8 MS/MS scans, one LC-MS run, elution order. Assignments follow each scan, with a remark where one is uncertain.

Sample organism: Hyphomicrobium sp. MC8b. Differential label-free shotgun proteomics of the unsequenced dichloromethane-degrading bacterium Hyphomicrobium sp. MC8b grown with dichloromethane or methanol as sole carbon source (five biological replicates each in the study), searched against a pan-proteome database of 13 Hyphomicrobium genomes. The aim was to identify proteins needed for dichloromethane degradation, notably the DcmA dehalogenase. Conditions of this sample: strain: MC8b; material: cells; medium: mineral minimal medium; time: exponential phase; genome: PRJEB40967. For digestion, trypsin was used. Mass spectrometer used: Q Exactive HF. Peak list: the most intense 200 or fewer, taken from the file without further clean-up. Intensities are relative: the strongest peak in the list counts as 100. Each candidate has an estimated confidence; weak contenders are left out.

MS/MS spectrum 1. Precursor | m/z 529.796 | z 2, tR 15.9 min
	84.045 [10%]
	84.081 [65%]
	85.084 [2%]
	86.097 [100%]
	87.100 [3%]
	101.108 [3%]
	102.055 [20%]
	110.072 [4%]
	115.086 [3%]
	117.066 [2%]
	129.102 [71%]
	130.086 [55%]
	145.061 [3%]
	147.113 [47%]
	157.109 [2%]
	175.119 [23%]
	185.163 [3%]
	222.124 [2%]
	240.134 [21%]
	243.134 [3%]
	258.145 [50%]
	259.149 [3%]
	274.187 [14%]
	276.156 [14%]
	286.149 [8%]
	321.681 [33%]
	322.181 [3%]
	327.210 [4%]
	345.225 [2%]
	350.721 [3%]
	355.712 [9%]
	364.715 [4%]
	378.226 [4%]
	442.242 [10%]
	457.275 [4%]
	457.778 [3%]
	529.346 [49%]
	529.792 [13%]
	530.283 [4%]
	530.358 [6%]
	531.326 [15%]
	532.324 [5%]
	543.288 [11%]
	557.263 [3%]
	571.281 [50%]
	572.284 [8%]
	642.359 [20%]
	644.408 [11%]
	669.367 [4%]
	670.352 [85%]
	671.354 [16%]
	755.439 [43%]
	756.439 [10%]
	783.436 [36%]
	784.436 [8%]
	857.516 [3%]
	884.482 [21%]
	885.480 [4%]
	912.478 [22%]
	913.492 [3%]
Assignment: IGRDEVIEK
Posterior probability: 0.90
Theoretical neutral mass: 1057.5768 Da
Matched intensity: 77%
Bonds covered: 6 of 8
Annotated peaks: imm E-H2O at 84.05, imm K-NH3 at 84.08, imm K-NH3 isotope at 85.08, imm L/I at 86.10, imm L/I isotope at 87.10, imm K at 101.11, imm E at 102.06, y1-H2O+ at 129.10, y1-NH3+ at 130.09, y1+ at 147.11, internal IE at 243.13, y2-H2O+ at 258.15, y2-H2O+ isotope at 259.15, y2+ at 276.16, b5++ at 286.15, b3+ at 327.21, b4+ at 442.24, p++ at 529.79, a5+ at 543.29, b5+ at 571.28, b5+ isotope at 572.28, a6+ at 642.36, b6+ at 670.35, b6+ isotope at 671.35, a7+ at 755.44, a7+ isotope at 756.44, b7+ at 783.44, b7+ isotope at 784.44, a8+ at 884.48, a8+ isotope at 885.48, b8+ at 912.48

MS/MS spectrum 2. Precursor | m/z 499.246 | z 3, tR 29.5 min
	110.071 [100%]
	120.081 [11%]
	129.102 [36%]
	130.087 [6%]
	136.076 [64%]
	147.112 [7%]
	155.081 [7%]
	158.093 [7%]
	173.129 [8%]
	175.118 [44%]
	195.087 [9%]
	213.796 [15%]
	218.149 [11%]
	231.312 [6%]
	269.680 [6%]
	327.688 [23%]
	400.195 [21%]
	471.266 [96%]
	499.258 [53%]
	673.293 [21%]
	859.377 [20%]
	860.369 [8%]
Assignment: unknown

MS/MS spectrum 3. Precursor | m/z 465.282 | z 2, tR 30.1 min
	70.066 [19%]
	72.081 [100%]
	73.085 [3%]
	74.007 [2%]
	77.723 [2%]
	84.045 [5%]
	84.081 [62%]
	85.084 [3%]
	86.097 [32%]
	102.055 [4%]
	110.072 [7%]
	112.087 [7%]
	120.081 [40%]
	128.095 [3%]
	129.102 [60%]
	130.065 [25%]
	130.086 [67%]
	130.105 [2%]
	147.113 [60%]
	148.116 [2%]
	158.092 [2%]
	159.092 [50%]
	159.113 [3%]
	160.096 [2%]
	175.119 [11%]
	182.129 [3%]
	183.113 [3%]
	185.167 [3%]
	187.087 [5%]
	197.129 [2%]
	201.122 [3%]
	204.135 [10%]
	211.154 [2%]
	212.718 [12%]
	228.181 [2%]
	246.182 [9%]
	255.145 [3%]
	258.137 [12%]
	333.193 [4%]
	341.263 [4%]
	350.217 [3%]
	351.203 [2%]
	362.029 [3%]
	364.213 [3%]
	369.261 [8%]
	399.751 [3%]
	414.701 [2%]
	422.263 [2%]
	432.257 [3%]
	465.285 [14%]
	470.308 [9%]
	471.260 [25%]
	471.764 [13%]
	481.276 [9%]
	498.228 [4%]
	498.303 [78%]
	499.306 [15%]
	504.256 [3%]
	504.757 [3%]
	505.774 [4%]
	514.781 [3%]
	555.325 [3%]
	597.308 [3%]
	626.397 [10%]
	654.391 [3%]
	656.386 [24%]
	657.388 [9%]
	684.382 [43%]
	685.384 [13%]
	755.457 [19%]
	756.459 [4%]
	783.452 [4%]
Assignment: RVLEWVK
Posterior probability: 0.45
Annotated peaks: imm V at 72.08, imm V isotope at 73.09, imm E-H2O at 84.05, imm K-NH3 at 84.08, imm K-NH3 isotope at 85.08, imm L/I at 86.10, imm E at 102.06, imm R-NH3 at 112.09, y1-H2O+ at 129.10, y1-NH3+ at 130.09, y1-H2O+ isotope at 130.11, y1+ at 147.11, y1+ isotope at 148.12, imm W at 159.09, imm W isotope at 160.10, a2+ at 228.18, y2+ at 246.18, a3+ at 341.26, b3+ at 369.26, y3+ at 432.26, p++ at 465.29, a4+ at 470.31, b4-NH3+ at 481.28, b4+ at 498.30, b4+ isotope at 499.31, a5+ at 656.39, a5+ isotope at 657.39, b5+ at 684.38, b5+ isotope at 685.38, a6+ at 755.46, a6+ isotope at 756.46, b6+ at 783.45

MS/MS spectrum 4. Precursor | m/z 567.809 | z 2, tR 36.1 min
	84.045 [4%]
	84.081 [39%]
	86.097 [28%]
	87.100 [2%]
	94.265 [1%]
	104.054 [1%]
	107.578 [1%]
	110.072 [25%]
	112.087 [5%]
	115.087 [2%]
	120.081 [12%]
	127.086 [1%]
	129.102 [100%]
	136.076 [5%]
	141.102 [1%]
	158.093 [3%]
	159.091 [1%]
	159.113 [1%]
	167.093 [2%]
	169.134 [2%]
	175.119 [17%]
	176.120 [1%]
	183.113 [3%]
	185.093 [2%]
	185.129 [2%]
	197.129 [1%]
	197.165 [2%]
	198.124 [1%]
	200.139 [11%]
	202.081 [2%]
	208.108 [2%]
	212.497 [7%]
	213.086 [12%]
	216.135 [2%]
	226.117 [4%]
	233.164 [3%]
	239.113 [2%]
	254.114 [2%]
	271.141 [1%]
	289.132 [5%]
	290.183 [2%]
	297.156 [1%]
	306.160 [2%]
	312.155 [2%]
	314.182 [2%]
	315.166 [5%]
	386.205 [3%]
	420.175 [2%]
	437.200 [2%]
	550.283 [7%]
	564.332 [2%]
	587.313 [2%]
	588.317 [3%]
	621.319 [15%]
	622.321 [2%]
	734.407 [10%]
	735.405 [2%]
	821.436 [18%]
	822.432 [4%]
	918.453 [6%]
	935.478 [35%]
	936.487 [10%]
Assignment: SKNALALMMR
Posterior probability: 0.80
Other contenders: KSNALALMMR, 0.15
The order of two neighbouring residues is in doubt.
Annotated peaks for the leading candidate: imm K-NH3 at 84.08, imm L/I at 86.10, imm L/I isotope at 87.10, imm M at 104.05, imm R-NH3 at 112.09, y1-NH3+ at 158.09, y1+ at 175.12, b2-H2O+ at 198.12, b2+ at 216.14, y2-NH3+ at 289.13, y2+ at 306.16, internal KNA at 314.18, y3-NH3+ at 420.18, y3+ at 437.20, y4+ at 550.28, y5+ at 621.32, y5+ isotope at 622.32, y6+ at 734.41, y6+ isotope at 735.41

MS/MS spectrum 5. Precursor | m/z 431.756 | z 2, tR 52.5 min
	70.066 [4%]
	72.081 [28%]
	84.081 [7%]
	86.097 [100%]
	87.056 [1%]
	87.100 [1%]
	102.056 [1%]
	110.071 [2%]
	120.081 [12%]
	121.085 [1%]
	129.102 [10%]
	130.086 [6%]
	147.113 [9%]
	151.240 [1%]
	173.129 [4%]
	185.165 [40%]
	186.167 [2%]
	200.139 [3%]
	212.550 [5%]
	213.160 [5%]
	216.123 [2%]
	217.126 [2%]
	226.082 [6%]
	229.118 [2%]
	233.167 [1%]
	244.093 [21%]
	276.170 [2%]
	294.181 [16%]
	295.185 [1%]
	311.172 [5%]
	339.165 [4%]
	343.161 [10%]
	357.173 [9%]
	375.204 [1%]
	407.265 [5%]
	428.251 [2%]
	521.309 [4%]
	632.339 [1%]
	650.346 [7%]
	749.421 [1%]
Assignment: LVDQFLK
Posterior probability: 0.40
Other contenders: LVDQLFK, 0.05
The order of two neighbouring residues is in doubt.
Annotated peaks for the leading candidate: imm V at 72.08, imm K-NH3 at 84.08, imm L/I at 86.10, imm L/I isotope at 87.10, imm F at 120.08, imm F isotope at 121.09, y1-H2O+ at 129.10, y1-NH3+ at 130.09, y1+ at 147.11, a2+ at 185.17, a2+ isotope at 186.17, b2+ at 213.16, internal DQ at 244.09, internal VDQ at 343.16, y3+ at 407.27, y5-H2O+ at 632.34, y5+ at 650.35, y6+ at 749.42

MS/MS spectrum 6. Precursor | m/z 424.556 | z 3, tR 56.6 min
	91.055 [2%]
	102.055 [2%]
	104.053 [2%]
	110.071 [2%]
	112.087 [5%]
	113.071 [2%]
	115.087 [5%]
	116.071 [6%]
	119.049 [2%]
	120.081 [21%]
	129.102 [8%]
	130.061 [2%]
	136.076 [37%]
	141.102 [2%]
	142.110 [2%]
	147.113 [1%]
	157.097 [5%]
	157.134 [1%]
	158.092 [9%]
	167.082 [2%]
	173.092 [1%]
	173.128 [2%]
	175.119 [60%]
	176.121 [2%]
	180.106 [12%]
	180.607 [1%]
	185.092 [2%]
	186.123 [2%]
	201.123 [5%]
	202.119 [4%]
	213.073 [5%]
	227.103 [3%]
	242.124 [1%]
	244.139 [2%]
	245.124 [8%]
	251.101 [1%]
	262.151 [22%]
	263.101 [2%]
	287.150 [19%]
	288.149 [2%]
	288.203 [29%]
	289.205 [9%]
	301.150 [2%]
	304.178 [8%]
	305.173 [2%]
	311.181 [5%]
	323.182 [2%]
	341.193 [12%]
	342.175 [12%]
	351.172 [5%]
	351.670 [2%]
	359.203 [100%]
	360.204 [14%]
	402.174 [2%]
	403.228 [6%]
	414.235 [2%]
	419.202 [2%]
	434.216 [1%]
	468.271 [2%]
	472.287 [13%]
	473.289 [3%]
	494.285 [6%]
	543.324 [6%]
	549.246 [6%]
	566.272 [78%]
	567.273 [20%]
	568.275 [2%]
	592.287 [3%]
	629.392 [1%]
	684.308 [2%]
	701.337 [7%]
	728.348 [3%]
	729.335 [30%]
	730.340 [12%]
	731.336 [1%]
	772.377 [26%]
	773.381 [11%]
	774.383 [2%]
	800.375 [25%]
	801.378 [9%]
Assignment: no reliable match

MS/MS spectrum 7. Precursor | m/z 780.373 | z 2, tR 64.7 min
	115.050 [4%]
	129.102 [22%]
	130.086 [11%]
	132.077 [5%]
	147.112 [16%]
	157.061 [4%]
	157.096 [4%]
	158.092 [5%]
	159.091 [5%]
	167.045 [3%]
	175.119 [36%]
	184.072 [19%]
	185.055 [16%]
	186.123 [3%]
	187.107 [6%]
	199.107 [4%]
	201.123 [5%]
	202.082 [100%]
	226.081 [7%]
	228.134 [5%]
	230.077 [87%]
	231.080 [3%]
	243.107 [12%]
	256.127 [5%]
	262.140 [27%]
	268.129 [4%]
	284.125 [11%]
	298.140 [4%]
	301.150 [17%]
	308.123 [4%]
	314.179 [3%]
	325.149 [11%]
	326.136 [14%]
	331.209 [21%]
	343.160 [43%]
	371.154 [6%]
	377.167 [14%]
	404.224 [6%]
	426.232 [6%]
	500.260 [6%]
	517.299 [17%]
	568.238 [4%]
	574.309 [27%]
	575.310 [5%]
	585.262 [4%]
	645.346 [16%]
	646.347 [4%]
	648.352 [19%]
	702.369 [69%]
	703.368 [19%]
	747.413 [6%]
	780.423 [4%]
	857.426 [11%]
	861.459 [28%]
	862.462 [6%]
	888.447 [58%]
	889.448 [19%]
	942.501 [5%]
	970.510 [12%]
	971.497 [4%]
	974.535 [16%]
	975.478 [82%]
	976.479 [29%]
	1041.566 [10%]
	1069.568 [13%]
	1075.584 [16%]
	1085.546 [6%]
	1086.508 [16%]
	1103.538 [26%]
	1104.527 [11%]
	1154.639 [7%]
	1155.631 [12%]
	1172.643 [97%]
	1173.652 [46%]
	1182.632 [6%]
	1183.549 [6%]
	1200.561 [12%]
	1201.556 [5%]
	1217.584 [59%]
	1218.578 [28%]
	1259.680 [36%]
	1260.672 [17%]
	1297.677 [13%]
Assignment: unidentified

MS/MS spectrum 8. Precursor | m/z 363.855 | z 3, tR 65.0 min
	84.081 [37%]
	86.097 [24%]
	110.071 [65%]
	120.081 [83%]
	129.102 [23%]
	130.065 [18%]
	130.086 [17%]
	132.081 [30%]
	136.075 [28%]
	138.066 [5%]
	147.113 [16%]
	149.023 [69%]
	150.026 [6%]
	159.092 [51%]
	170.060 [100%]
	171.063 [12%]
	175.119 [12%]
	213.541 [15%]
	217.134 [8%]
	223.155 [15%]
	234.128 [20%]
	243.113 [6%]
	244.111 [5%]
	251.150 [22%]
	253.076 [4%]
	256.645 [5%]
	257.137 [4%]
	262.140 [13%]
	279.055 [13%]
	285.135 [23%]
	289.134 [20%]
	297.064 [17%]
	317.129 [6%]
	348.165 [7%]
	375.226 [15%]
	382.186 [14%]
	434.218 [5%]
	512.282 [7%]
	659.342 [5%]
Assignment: WFPFHLDK
Posterior probability: 0.75
Other contenders: WFPFHIDK, 0.20
Mass alone cannot separate the I and L versions.
Annotated peaks for the leading candidate: imm K-NH3 at 84.08, imm L/I at 86.10, imm H at 110.07, imm F at 120.08, y1-H2O+ at 129.10, y1-NH3+ at 130.09, y1+ at 147.11, imm W at 159.09, y4++ at 256.65, y2+ at 262.14, y3+ at 375.23, internal PFH at 382.19, y4+ at 512.28